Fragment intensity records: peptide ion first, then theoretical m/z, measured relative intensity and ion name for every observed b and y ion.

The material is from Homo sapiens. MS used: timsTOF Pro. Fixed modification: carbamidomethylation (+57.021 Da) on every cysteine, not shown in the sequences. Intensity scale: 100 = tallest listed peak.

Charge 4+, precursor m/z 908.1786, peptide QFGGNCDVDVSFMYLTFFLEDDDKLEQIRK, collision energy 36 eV
276.134 73 b2
544.357 51 y4
630.333 82 y10^2
664.251 63 b6
779.278 20 b7
824.931 32 y13^2
878.346 41 b8
898.465 38 y14^2
914.578 37 y7
993.373 41 b9
1005.531 54 y16^2
1087.062 51 y17^2
1144.632 60 y9
1152.583 100 y18^2
1326.542 38 b12
1388.702 60 y11

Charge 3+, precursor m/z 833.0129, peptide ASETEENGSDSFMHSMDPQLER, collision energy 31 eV
389.167 33 b4
518.209 70 b5
622.282 41 y10^2
642.357 45 y5
761.295 78 b7
796.845 53 y13^2
868.872 57 y15^2
888.424 39 y7
925.893 61 y16^2
990.415 85 y17^2
1020.375 62 b10
1054.936 83 y18^2
1105.460 100 y19^2
1112.515 62 y9

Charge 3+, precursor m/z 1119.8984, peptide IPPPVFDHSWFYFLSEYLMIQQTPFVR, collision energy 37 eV
518.309 83 y4
619.356 40 y5
747.415 87 y6
873.938 84 b14^2
988.557 78 y8
1119.598 42 y9
1120.049 100 b18^2

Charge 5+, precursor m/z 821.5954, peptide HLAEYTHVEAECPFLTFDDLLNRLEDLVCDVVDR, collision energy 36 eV
290.146 18 y2
382.174 45 y6^2
389.214 49 y3
426.704 50 b7^2
431.708 41 y7^2
451.230 13 b4
476.238 20 b8^2
488.283 32 y4
540.759 37 b9^2
576.278 78 b10^2
603.310 43 y5
614.293 32 b5
640.799 65 b11^2
715.341 28 b6
720.814 27 b12^2
744.877 23 y12^2
763.340 100 y6
769.341 28 b13^2
801.899 52 y13^2
842.875 87 b14^2
852.400 25 b7
858.441 67 y14^2
862.409 32 y7
899.417 16 b15^2
914.983 29 y15^2
949.941 27 b16^2
951.468 11 b8
972.496 27 y16^2
975.493 26 y8
1023.475 43 b17^2
1030.010 43 y17^2
1080.511 7 b9
1090.520 14 y9
1103.544 34 y18^2
1138.502 46 b19^2
1154.068 48 y19^2
1210.610 16 y20^2
1219.562 16 y10
1308.607 20 b22^2
1332.646 13 y11
1440.621 14 b12

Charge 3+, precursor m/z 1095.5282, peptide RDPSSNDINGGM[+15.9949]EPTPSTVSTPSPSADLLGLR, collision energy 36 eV
563.317 100 y11^2
613.841 51 y12^2
657.295 27 b6
657.357 47 y13^2
772.322 29 b7
941.541 35 y9
1028.573 21 y10
1056.470 19 b10
1080.479 48 b21^2
1125.626 13 y11

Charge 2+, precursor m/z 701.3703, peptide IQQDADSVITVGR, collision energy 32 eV
242.150 75 b2
331.209 32 y3
370.208 77 b3
432.257 100 y4
485.235 33 b4
545.341 55 y5
556.273 70 b5
644.409 44 y6
671.299 23 b6
731.441 27 y7
846.468 44 y8
857.400 8 b8
917.505 13 y9
1032.532 41 y10
1071.532 50 b10
1160.591 35 y11
1170.600 42 b11

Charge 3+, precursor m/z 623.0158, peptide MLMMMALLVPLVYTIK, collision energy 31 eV
361.245 74 y3
417.260 100 y7^2
507.213 44 b4
524.308 30 y4
623.376 76 y5
638.253 37 b5
709.290 43 b6
736.460 39 y6
822.374 56 b7
833.513 72 y7
932.582 54 y8
935.458 7 b8
1034.527 44 b9
1045.666 31 y9

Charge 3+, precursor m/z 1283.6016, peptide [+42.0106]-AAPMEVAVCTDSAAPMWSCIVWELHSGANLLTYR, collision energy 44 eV
338.182 59 y2
542.228 97 b5
712.333 78 b7
811.402 61 b8
971.432 100 b9

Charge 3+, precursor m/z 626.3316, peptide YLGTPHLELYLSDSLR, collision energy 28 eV
345.693 46 y6^2
490.262 47 y4
577.294 61 y5
594.308 16 b10^2
673.359 37 y11^2
690.378 52 y6
800.920 100 y14^2
853.441 11 y7
857.462 37 y15^2
1208.652 28 y10